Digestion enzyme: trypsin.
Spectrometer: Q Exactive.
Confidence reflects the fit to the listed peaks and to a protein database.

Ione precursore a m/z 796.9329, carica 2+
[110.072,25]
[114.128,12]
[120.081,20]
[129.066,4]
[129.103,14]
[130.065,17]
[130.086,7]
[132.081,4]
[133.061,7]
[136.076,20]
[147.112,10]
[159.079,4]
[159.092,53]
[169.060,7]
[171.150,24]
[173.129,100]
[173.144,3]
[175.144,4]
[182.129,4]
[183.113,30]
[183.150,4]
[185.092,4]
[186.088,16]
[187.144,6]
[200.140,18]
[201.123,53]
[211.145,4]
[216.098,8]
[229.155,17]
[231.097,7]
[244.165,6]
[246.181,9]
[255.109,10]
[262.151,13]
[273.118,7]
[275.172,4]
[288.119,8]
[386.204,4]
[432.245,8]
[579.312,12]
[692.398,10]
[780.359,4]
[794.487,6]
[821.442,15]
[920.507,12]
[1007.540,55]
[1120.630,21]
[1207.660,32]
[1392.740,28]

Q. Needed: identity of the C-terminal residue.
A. Lysine, symbol K.

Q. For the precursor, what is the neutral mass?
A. 1591.851 Da, where the mass equals 2 times (m/z − 1.00728).

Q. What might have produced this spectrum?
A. TVGQSISVELFADVK
Certainty: firm

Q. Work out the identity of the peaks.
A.
173.129  a2
1007.540  y9
201.123  b2
1207.660  y11
183.113  b2-H2O
1392.740  y13
1120.630  y10
120.081  imm F
229.155  y2-NH3
186.088  GQ internal
821.442  y7
129.103  y1-H2O
579.312  y5
920.507  y8
147.112  y1
255.109  GQS-H2O internal
692.398  y6
246.181  y2
216.098  QS internal
432.245  y4
130.086  y1-NH3
273.118  GQS internal
386.204  b4

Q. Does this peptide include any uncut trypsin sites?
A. No missed sites.